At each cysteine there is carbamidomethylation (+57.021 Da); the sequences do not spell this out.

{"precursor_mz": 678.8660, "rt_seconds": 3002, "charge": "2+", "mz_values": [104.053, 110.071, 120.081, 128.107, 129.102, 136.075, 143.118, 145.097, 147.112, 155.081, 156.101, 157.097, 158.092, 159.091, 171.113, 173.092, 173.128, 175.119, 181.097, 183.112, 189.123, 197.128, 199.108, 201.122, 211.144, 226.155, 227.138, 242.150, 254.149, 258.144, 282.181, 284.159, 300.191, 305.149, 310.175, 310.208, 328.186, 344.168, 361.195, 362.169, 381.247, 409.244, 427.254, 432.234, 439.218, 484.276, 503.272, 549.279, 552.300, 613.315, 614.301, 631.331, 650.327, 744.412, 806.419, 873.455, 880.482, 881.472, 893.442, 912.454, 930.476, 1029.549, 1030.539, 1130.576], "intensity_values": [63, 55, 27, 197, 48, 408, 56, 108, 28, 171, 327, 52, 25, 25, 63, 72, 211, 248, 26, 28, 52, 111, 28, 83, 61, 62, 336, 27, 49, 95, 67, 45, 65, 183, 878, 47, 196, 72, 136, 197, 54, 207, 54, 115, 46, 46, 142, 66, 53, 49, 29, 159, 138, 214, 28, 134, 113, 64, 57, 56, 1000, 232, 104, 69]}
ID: (ac)-LATVGELQAAWR, 99%
Molecular formula: C61H97N17O18 | Theoretical neutral mass: 1355.7197 Da | Mass error: -1.7 ppm | Intensity explained: 70% | Backbone bonds with an ion: 11 of 11 | Organism: Homo sapiens | Precursor neutral mass: 1355.717 Da
Fragment ions: 128.107 -> a1 | 129.102 -> internal-VG-CO | 145.097 -> internal-AT-CO | 155.081 -> internal-AT-H2O | 156.101 -> b1 | 157.097 -> internal-VG | 158.092 -> y1-NH3 | 159.091 -> immonium W | 173.092 -> internal-AT | 173.128 -> internal-TV-CO | 175.119 -> y1 | 183.112 -> internal-TV-H2O | 201.122 -> internal-TV | 227.138 -> b2 | 242.150 -> internal-LQ | 258.144 -> internal-TVG | 300.191 -> a3 | 310.175 -> b3-H2O | 328.186 -> b3 | 344.168 -> y2-NH3 | 361.195 -> y2 | 409.244 -> b4-H2O | 427.254 -> b4 | 432.234 -> y3 | 484.276 -> b5 | 503.272 -> y4 | 613.315 -> b6 | 614.301 -> y5-NH3 | 631.331 -> y5 | 744.412 -> y6 | 873.455 -> y7 | 930.476 -> y8 | 1029.549 -> y9

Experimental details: In terms of species, the sample is from Homo sapiens. Conditions of this sample: run type: fraction series; material: post-mortem brain tissue; clinical group: dementia; fraction: ERLIC fraction 04. The peptides result from digestion with trypsin. MS2 fragmentation method: HCD.